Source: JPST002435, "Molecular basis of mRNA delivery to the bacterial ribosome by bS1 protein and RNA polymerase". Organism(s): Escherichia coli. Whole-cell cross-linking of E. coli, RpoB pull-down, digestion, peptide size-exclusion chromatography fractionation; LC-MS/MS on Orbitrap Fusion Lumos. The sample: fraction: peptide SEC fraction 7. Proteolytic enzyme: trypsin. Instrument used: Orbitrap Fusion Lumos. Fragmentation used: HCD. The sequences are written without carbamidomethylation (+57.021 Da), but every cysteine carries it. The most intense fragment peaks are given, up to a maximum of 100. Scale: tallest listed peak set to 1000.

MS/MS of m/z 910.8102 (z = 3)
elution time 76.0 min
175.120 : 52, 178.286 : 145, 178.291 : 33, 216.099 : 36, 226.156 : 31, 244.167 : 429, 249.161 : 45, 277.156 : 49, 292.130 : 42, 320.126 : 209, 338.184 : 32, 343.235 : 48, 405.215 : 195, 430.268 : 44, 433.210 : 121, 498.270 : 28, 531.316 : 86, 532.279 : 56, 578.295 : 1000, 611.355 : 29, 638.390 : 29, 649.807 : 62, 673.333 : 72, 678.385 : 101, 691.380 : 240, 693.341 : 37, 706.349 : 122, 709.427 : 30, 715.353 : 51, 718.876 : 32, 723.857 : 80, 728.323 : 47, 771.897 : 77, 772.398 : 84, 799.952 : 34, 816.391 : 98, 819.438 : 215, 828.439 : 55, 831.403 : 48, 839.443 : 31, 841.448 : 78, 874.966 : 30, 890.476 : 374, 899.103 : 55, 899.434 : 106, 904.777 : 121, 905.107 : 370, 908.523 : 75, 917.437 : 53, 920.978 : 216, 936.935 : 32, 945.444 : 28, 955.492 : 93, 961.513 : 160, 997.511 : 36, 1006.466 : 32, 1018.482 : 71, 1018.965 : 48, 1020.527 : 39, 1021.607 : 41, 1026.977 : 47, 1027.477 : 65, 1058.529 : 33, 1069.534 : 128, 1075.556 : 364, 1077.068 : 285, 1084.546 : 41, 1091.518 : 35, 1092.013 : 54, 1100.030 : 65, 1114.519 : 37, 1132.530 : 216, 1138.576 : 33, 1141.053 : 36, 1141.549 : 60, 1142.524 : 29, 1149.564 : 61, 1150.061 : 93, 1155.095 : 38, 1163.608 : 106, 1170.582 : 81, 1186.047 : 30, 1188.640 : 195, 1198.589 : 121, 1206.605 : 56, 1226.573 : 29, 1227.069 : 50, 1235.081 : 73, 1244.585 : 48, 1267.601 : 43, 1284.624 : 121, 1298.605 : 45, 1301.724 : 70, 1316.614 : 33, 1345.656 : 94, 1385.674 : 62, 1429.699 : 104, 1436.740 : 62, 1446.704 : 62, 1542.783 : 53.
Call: LYQPQDATTNPSLILNAAQIPE(me)YR (confidence 0.85)
Mods: methylation on E22 | Elemental formula: C122H192N32O39 | Calculated monoisotopic mass: 2729.4024 Da | Precursor error: +2.3 ppm | Explained intensity: 44% | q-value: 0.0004 | Protein: Transaldolase B (talB, P0A871) | Location: 26-49 | Precursor neutral mass: 2729.409 Da | Residues whose order the peaks leave open: L1-Y2, P4-A7, P11-S12, P21-E22
Annotation: y1 at 175.12, y2 at 338.18, y4 at 578.30, y5 at 691.38, y6 at 819.44, y7 at 890.48, y8 at 961.51, y9 at 1075.56, y10 at 1188.64, y11 at 1301.72, y14++ at 799.95, y21++ at 1163.61, b2 at 277.16, b3 at 405.22, b7 at 816.39, b8 at 917.44, b9 at 1018.48, b10 at 1132.53, b12 at 1316.61, b13 at 1429.70, b14 at 1542.78, y9-NH3 at 1058.53, y21-NH3++ at 1155.10, b6-NH3 at 728.32, b8-H2O at 899.43, b10-H2O at 1114.52, b12-H2O at 1298.61, a2 at 249.16, int. TN at 216.10, int. YQ at 292.13, int. PSLILN at 638.39